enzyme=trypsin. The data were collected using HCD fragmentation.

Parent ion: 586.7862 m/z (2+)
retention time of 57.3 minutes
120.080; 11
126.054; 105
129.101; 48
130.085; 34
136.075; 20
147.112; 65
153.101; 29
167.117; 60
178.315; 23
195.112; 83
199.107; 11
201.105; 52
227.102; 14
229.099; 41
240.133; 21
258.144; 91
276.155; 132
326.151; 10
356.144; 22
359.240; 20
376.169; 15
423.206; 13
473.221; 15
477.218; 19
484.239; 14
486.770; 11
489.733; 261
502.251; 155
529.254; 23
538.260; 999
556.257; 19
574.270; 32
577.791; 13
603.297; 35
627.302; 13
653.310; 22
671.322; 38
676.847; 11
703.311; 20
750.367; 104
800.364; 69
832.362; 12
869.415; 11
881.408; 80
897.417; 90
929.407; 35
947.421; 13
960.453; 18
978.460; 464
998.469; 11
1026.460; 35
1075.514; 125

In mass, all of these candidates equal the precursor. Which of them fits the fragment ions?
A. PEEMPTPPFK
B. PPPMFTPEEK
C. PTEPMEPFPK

PPPMFTPEEK, listed as B. Counting the matched b and y ions gives 6 for A, 15 for B and 6 for C.

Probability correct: 0.99
Identified fragments: 147.112 y1 | 276.155 y2 | 502.251 y4 | 603.297 y5 | 750.367 y6 | 881.408 y7 | 978.460 y8 | 489.733 y8²⁺ | 1075.514 y9 | 538.260 y9²⁺ | 195.112 b2 | 423.206 b4 | 671.322 b6 | 897.417 b8 | 1026.460 b9 | 129.101 y1-H2O | 130.085 y1-NH3 | 258.144 y2-H2O | 484.239 y4-H2O | 960.453 y8-H2O | 529.254 y9-H2O²⁺ | 653.310 b6-H2O | 167.117 a2 | 998.469 a9 | 199.107 int. TP | 201.105 int. PM-CO | 227.102 int. PE | 229.099 int. PM | 326.151 int. PPM | 356.144 int. PEE | 376.169 int. PMF | 473.221 int. PPMF | 477.218 int. PMFT | 574.270 int. PPMFT | 703.311 int. PMFTPE | 120.080 F immonium